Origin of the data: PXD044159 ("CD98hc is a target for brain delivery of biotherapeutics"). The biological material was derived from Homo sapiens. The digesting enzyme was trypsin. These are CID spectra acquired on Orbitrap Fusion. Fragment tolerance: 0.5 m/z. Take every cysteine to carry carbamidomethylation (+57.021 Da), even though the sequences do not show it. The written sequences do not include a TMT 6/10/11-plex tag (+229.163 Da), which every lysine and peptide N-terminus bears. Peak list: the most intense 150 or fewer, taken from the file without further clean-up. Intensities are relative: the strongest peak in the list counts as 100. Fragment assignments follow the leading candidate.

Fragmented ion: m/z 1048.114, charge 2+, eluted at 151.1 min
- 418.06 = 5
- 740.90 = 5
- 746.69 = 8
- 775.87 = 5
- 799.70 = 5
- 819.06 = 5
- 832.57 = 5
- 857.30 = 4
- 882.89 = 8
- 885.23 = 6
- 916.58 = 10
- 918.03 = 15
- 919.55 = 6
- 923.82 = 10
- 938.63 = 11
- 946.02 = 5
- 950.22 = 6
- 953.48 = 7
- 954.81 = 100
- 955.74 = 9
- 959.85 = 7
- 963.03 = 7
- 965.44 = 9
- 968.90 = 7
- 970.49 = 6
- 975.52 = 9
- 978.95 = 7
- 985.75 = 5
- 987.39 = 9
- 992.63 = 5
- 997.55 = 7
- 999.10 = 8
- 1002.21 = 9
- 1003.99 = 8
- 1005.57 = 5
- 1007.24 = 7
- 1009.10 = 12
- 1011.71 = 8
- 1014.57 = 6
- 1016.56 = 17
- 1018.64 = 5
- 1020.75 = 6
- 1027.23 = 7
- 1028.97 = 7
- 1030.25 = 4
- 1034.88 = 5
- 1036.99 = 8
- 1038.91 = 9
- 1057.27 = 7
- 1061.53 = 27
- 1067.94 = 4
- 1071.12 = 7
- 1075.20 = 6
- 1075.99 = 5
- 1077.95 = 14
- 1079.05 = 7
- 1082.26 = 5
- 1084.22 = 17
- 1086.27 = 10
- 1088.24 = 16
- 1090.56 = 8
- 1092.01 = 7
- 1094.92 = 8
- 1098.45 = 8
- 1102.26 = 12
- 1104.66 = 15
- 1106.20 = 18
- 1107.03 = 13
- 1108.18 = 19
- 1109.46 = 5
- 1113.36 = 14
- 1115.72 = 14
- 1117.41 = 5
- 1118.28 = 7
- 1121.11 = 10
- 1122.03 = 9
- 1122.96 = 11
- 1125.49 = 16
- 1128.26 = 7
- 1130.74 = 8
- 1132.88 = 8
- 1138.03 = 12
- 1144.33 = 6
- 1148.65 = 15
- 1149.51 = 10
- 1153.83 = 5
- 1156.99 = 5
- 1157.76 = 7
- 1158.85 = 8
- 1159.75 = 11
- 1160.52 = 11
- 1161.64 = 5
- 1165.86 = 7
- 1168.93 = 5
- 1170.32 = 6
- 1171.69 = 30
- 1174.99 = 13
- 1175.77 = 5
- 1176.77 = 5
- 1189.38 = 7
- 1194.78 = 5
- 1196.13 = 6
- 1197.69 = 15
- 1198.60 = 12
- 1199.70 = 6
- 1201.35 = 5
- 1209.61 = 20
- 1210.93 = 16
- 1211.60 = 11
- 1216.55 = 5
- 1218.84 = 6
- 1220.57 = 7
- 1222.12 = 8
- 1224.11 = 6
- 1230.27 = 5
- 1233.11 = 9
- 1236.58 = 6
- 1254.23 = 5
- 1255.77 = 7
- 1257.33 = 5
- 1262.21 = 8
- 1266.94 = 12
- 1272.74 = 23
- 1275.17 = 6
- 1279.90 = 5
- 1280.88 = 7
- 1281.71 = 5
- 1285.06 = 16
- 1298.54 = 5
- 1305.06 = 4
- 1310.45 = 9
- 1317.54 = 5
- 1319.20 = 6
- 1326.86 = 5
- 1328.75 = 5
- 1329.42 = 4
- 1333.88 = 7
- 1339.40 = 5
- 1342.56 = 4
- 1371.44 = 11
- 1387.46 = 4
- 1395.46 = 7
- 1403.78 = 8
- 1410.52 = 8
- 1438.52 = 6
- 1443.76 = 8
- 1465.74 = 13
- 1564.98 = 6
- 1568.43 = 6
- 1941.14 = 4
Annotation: 1465.74 y10 | 1564.98 y11 +V | 1443.76 b11 | 1209.61 b9-18 | 1038.91 p-18^2
Peptide matches:
#1 STLVHSLFLTDLYK, 70%
Measured neutral mass: 2094.213 Da